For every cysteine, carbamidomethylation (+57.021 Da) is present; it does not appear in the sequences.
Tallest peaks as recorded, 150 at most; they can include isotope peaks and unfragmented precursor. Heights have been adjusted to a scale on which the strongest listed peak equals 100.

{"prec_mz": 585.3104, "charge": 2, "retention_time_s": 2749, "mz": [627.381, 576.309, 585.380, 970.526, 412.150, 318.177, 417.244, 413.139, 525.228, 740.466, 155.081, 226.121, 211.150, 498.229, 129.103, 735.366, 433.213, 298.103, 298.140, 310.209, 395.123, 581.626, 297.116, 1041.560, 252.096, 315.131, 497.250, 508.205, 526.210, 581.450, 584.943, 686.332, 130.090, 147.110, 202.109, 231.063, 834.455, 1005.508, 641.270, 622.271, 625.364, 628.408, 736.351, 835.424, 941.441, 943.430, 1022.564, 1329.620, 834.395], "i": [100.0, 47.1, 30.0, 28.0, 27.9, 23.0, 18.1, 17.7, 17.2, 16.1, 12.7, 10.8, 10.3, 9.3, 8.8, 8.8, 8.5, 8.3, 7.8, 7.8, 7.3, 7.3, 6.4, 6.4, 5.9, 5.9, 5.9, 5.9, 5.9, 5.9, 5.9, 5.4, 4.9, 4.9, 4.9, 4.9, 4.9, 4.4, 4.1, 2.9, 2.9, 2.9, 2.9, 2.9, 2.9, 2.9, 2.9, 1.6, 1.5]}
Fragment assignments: y1 +K at 147.11; y3 +GN at 318.18; y4 +V at 417.24; y6 +PL at 627.38; y7 +L at 740.47; y9 +DD at 970.53; y10 +A at 1041.56; b3 +QAD at 315.13; y1-18 at 129.10; b3-18 at 297.12; b3-17 at 298.10; b4-18 at 412.15; b5-18 at 525.23; b5-17 at 526.21; b6-18 at 622.27; b7-18 at 735.37; b7-17 at 736.35; b8-17 at 835.42; b10-18 at 1005.51; parent-18^2 at 576.31; internal DD at 231.06; internal PLV at 310.21
Top candidate: QADDLPLVGNK, 0.99
PTMs: none | Formula: C50H84N14O18 | Monoisotopic mass: 1168.6088 Da | Precursor mass error: -2.2 ppm | Precursor neutral mass: 1168.606 Da | Peptide ends: one end was not made by the enzyme

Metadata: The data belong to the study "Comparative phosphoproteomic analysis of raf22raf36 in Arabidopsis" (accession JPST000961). Sample from Arabidopsis thaliana. Phosphopeptide-enriched protein digests from Arabidopsis plants analysed by LC-MS/MS on a TripleTOF 5600. The proteins underwent trypsin digestion. Mass spectrometer used: TripleTOF 5600.